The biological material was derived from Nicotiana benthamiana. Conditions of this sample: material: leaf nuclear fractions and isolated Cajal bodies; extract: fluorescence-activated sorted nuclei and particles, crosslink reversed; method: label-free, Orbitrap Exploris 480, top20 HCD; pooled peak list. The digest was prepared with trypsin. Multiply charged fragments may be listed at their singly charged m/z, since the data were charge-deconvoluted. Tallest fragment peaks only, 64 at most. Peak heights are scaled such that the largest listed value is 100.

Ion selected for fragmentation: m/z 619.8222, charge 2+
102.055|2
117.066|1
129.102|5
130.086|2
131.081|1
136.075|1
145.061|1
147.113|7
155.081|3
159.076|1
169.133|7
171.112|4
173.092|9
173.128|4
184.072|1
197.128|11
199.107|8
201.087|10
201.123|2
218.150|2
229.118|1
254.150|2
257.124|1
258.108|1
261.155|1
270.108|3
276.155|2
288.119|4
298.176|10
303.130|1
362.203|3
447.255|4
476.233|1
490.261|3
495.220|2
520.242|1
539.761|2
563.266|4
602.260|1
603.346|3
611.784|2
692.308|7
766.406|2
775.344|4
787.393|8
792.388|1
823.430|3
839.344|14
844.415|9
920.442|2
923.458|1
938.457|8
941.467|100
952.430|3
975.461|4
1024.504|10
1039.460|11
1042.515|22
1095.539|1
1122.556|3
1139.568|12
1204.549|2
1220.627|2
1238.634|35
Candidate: VPTPGPQDQTAK
ID confidence: confident
Modifications: none | Share of listed intensity explained: 69% | Cleavages seen: 9 of 11 | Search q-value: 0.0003 | Order not shown by the fragments: P6-D8
Peak annotations: 129.102 (y1-18); 130.086 (y1-17); 147.113 (y1); 155.081 (internal-PG); 169.133 (a2); 171.112 (internal-PT-28); 173.092 (internal-TA); 197.128 (b2); 199.107 (internal-PT); 201.123 (y2-17); 218.150 (y2); 298.176 (b3); 447.255 (y4); 495.220 (internal-PGPQD); 787.393 (y7); 792.388 (b8); 844.415 (y8); 920.442 (b9); 923.458 (y9-18); 941.467 (y9); 1024.504 (y10-18); 1042.515 (y10); 1139.568 (y11); 1238.634 (precursor)